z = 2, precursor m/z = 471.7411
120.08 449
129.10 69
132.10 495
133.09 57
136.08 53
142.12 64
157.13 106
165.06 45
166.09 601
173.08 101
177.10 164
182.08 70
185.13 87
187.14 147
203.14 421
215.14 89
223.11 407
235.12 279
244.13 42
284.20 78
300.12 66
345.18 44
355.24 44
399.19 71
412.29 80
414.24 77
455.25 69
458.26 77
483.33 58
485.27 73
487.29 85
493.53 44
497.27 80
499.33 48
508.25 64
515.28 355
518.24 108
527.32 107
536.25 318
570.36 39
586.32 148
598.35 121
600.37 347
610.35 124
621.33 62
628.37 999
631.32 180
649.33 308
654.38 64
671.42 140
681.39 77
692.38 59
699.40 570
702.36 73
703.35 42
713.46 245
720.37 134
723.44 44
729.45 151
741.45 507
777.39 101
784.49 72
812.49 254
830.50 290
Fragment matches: y1 +F = 166.09, y2 +G = 223.11, b2 +HP = 235.12, b5 +SDV = 536.25, b6 +L = 649.33, b7 +A = 720.37, b8 +G = 777.39, b5-H2O = 518.24, b6-H2O = 631.32, b7-H2O = 702.36, a5 = 508.25, a6 = 621.33, a7 = 692.38, internal-VLA = 284.20, internal-PSD = 300.12, internal-PSDV = 399.19, Imm-F = 120.08
Peptide call: HPSDVLAGF
Estimated confidence: 99%
Runners-up: n/a
Mods: none; Chemical formula: C43H63N11O13; Calculated mass: 941.4607 Da; Precursor error: +7.4 ppm; Intensity explained: 31%; Bond coverage: 5 of 8; Source protein: Phospholipid phosphatase 3 (PLPP3, O14495); Position in protein: 252-260; Taxon: Homo sapiens; Observed mass: 941.468 Da

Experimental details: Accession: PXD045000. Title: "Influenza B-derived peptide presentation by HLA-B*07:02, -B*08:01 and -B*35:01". Origin (species): Homo sapiens. Sample conditions: strain: C1R.B*35:01; material: B-lymphoblastoid cells; genotype: transfected with HLA-B*35:01; treatment: uninfected; extract: HLA class I peptides immunopurified with W6/32 antibody; fraction: pool 3. The spectra come from peptides that were not subjected to protease digestion. Spectrometer: Q Exactive.